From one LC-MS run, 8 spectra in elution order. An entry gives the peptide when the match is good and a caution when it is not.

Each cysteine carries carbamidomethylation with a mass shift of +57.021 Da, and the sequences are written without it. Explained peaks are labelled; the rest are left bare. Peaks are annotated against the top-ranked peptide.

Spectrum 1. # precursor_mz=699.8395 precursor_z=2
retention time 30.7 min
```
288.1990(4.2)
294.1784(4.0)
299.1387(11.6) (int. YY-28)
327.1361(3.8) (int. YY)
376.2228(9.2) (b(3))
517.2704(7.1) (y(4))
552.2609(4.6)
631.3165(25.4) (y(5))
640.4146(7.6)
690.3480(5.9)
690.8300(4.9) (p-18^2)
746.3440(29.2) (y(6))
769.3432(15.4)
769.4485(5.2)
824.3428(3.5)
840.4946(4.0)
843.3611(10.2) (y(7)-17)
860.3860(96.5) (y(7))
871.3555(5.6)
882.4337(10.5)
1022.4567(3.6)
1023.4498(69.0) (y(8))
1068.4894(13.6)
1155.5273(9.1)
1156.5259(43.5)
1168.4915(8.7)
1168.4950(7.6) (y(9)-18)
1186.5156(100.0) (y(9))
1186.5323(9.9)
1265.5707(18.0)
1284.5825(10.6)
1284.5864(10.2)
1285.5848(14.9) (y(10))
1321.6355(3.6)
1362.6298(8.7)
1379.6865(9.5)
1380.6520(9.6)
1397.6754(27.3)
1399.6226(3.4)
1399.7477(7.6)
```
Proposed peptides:
  LVYYNDNNN(+0.98)LR (confidence 60%)
  LVYYNDNN(+0.98)NLR (confidence 35%)
The site of the modification is ambiguous.

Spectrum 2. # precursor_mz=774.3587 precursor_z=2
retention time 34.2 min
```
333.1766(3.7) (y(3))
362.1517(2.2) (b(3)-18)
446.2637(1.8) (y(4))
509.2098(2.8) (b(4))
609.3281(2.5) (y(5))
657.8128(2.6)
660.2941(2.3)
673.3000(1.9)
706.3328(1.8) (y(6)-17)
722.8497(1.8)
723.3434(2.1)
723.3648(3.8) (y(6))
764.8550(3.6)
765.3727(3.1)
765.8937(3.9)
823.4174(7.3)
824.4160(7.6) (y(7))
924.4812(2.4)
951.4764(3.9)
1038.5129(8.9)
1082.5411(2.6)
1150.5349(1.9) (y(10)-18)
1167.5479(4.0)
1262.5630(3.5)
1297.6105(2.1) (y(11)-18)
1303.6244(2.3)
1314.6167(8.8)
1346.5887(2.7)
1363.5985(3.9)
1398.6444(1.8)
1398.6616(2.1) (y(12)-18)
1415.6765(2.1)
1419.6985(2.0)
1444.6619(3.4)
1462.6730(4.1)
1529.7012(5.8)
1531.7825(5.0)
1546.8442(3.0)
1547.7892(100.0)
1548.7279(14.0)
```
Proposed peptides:
  MTFESQTNYLN(+0.98)AK (confidence 85%)
Formula: C67H102N16O24S; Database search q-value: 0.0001

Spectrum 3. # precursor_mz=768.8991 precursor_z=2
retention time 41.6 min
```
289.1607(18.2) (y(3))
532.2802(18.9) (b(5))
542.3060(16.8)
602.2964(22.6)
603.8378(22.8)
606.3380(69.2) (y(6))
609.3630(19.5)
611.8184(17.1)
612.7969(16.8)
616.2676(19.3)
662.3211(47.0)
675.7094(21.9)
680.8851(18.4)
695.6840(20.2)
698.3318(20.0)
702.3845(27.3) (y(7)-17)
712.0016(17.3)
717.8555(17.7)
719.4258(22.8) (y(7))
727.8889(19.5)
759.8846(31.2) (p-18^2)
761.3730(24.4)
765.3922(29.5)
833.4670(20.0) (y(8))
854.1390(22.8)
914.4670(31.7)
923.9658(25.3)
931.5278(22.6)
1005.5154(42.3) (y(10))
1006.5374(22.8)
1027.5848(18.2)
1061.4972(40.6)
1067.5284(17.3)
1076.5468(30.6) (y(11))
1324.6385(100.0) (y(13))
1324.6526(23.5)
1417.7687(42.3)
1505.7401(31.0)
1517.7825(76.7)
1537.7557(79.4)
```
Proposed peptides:
  LVTM(+15.99)AGN(+0.98)NLGFIGGR (confidence 95%)
Formula: C66H109N19O21S; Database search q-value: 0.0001; Organism: Chryseobacterium nematophagum

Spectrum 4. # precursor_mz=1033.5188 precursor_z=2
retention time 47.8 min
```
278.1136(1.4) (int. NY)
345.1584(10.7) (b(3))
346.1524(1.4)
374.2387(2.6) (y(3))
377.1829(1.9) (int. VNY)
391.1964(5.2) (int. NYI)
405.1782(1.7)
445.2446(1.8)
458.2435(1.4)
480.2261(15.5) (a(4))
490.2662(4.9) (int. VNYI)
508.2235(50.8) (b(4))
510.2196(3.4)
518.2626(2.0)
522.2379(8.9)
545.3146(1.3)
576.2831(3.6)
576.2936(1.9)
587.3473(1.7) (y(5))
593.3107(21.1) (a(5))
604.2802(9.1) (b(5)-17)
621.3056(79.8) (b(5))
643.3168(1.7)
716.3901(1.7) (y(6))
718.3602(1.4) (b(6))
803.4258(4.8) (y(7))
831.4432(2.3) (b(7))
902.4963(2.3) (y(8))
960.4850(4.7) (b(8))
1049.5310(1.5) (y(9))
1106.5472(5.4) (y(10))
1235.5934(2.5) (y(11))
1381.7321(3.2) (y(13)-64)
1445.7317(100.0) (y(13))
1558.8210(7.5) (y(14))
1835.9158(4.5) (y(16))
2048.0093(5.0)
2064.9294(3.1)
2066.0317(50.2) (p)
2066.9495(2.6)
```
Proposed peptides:
  MVNYIPIEGM(+15.99)VSQ(+0.98)NVLNK (confidence 90%)
  MVNYIPIEGM(+15.99)VSQN(+0.98)VLNK (confidence 5%)
The site of the modification is ambiguous.
Formula: C90H148N22O29S2; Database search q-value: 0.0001

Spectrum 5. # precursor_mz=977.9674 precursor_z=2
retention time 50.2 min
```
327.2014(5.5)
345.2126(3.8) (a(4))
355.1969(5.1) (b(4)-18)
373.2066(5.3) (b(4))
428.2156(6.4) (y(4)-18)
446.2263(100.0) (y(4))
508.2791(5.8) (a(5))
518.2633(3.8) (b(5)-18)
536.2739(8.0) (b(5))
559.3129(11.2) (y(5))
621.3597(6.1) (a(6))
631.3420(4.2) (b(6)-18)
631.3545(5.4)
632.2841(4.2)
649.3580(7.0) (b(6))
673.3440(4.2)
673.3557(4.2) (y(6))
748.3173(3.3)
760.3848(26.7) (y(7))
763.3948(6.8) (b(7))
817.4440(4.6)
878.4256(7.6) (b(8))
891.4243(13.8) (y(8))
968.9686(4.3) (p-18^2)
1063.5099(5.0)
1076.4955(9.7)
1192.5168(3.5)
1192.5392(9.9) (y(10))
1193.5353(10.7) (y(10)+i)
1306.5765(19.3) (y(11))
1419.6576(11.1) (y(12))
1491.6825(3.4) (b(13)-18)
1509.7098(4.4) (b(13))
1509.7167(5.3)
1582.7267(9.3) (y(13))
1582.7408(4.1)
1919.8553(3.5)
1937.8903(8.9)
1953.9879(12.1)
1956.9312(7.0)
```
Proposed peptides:
  ATSIYLNN(+0.98)WMSNIPDSK (confidence 98%)
Formula: C86H131N21O29S; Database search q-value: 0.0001; Organism: Chryseobacterium nematophagum

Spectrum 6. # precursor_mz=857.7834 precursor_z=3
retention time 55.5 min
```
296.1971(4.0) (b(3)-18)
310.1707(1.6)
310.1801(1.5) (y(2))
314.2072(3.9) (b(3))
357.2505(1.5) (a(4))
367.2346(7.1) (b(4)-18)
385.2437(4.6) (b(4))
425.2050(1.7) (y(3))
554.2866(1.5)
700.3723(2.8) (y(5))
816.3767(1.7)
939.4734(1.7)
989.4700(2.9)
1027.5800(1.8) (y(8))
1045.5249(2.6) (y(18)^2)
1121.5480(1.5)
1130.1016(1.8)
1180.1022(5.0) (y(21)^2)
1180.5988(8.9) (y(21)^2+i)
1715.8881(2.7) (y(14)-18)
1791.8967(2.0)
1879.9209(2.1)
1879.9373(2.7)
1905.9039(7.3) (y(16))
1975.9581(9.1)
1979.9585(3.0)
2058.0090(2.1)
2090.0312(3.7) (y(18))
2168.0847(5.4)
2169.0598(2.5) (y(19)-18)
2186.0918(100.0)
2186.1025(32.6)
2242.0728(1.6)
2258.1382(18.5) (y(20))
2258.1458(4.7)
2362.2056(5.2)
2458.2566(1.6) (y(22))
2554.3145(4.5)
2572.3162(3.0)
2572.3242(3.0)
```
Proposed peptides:
  LVTAPLAN(+0.98)GTFNTQDLTLFKDYK (confidence 40%)
  LVTAPLANGTFNTQ(+0.98)DLTLFKDYK (confidence 25%)
  LVTAPLANGTFN(+0.98)TQDLTLFKDYK (confidence 20%)
The site of the modification is ambiguous.

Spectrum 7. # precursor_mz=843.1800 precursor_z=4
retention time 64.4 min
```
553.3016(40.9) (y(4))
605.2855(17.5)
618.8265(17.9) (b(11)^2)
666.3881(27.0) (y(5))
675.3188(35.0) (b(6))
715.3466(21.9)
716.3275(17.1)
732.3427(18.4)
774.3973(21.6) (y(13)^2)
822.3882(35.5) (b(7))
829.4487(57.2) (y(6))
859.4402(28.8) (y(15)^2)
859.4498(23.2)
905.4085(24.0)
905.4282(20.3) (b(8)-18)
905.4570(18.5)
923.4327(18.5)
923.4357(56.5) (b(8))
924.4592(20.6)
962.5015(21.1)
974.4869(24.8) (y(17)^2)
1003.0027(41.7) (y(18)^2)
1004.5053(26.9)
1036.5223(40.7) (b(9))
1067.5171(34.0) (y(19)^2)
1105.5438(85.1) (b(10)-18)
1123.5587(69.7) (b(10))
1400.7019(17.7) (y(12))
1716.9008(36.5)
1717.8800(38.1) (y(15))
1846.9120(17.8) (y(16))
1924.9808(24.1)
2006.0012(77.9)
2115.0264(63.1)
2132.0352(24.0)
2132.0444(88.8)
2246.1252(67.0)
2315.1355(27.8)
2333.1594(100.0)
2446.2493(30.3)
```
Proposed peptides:
  FREAGNFTISLEGTEGLFSN(+0.98)GQAIYLYDKK (confidence 75%)
  FREAGNFTISLEGTEGLFSNGQ(+0.98)AIYLYDKK (confidence 20%)
The site of the modification is ambiguous.
Organism: Chryseobacterium nematophagum

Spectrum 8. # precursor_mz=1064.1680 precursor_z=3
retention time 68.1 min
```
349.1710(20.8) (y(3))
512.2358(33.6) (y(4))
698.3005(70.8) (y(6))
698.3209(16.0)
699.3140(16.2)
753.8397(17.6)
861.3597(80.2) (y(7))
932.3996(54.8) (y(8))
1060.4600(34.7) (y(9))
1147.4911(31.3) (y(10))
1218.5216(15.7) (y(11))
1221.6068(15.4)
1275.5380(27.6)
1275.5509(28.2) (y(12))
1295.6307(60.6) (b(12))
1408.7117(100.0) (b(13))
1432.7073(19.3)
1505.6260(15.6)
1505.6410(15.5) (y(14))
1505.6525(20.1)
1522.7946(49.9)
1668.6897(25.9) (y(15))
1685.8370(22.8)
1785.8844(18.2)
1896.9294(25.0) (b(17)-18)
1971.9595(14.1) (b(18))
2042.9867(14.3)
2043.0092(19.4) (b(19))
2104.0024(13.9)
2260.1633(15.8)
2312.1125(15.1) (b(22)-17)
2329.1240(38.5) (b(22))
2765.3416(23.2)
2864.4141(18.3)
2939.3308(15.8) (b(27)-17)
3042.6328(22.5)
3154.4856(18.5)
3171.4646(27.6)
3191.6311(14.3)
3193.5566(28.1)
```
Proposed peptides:
  LTTPYGTFNTQAIIYTQ(+0.98)GASQAYDAYDSK isolated at M+1 (confidence 85%)
Formula: C143H209N33O50; Organism: Chryseobacterium nematophagum

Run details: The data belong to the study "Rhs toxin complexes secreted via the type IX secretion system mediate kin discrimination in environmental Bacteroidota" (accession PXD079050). The sample comes from Chryseobacterium nematophagum. For digestion, trypsin was used. The experiment used timsTOF HT as its mass spectrometer.